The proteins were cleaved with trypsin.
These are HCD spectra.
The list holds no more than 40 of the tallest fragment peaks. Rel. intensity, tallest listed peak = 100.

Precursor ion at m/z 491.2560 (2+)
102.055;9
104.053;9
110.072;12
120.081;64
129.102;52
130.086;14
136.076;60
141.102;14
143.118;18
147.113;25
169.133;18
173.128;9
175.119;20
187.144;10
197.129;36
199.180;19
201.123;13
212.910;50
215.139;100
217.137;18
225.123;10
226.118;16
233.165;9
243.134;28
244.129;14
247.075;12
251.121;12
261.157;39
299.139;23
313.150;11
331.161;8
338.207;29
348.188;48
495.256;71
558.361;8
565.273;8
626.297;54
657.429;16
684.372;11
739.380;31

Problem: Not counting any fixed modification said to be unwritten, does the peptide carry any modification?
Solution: No modification to report.

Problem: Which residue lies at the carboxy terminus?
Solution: Lysine, K.

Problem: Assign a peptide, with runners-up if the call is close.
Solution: ELLMFSNK (almost certain, 99%)

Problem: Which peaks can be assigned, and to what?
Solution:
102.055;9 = a1
104.053;9 = M immonium
110.072;12 = n/a
120.081;64 = F immonium
129.102;52 = y1-H2O
130.086;14 = y1-NH3
136.076;60 = n/a
141.102;14 = n/a
143.118;18 = n/a
147.113;25 = y1
169.133;18 = n/a
173.128;9 = n/a
175.119;20 = n/a
187.144;10 = n/a
197.129;36 = n/a
199.180;19 = n/a
201.123;13 = n/a
212.910;50 = n/a
215.139;100 = a2
217.137;18 = n/a
225.123;10 = b2-H2O
226.118;16 = n/a
233.165;9 = n/a
243.134;28 = b2
244.129;14 = y2-NH3
247.075;12 = n/a
251.121;12 = n/a
261.157;39 = y2
299.139;23 = n/a
313.150;11 = n/a
331.161;8 = y3-NH3
338.207;29 = b3-H2O
348.188;48 = y3
495.256;71 = y4
558.361;8 = n/a
565.273;8 = n/a
626.297;54 = y5
657.429;16 = n/a
684.372;11 = n/a
739.380;31 = y6

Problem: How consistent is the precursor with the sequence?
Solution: We calculate m/z 491.2573, so the error is -2.7 ppm.

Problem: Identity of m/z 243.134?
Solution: The signal at m/z 243.134 corresponds to b2, namely the first 2 residues (EL), charge 1+.

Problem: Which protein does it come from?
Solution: A-kinase anchor protein 11 (AKAP11, Q9UKA4, Homo sapiens), residues 1408 to 1415.

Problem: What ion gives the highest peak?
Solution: That peak, m/z 215.139, is a2: the first 2 residues (EL), charge 1+, minus CO.